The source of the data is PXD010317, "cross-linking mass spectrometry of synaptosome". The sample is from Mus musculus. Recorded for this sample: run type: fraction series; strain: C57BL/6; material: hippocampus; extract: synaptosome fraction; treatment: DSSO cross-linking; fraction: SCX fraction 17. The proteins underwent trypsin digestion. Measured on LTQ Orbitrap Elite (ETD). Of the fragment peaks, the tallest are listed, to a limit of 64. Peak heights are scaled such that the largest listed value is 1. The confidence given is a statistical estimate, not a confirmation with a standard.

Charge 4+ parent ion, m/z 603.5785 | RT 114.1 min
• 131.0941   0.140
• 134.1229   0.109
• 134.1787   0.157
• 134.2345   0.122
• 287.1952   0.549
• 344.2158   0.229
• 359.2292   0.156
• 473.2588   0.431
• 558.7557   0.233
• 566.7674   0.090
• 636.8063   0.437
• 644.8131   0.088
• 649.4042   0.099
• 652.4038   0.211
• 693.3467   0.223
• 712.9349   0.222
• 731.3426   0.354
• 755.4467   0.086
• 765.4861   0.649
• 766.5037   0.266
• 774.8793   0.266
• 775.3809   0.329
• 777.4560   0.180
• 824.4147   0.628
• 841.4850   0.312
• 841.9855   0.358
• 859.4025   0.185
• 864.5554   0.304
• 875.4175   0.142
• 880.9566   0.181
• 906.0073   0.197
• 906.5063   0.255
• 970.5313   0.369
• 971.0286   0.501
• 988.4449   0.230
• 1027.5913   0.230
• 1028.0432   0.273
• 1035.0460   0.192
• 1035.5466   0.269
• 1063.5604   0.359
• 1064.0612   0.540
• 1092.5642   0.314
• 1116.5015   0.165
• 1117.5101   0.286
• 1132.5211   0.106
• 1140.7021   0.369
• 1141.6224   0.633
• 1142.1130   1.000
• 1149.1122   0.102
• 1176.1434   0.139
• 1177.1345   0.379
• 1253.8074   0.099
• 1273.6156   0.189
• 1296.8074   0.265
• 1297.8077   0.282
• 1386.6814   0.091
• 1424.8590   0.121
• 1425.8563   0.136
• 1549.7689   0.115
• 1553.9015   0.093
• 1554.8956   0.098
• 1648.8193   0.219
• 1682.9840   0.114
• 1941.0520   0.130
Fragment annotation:
875.4175	y7
1132.5211	y9 +QE
131.0941	z1 +K
287.1952	z2 +R
344.2158	z3 +G
473.2588	z4 +E
731.3426	z6 +EE
859.4025	z7 +Q
988.4449	z8 +E
1116.5015	z9 +Q
558.7557	z9^2+
636.8063	z10^2+ +R
693.3467	z11^2+ +L
774.8793	z12^2+ +Y
824.4147	z13^2+ +V
880.9566	z14^2+ +I
359.2292	c3 +VLE
652.4038	c6 +VPP
765.4861	c7 +I
864.5554	c8 +V
1140.7021	c10 +YL
1296.8074	c11 +R
1424.8590	c12 +Q
712.9349	c12^2+
1553.9015	c13 +E
777.4560	c13^2+
841.4850	c14^2+ +Q
906.0073	c15^2+ +E
970.5313	c16^2+ +E
1035.0460	c17^2+ +E
1063.5604	c18^2+ +G
1117.5101	z9+H
1273.6156	z10+H
1549.7689	z12+H
1648.8193	z13+H
775.3809	z12^2+ M+1
841.9855	c14^2+ M+1
906.5063	c15^2+ M+1
971.0286	c16^2+ M+1
1035.5466	c17^2+ M+1
1064.0612	c18^2+ M+1
1297.8077	c11 M+1
1425.8563	c12 M+1
1554.8956	c13 M+1
Peptide candidates: {"VLEVPPIVYLRQEQEEEGRK": "99%"}
Formula: C107H175N29O34 | Monoisotopic mass: 2410.2856 Da | Share of listed intensity explained: 73% | Bond coverage: 15 of 19 | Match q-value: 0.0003 | From protein: Cytosolic acyl coenzyme A thioester hydrolase (Acot7, Q91V12) | Residues: 174-193 | Organism: Mus musculus | Order not shown by the fragments: V1-E3, V4-P6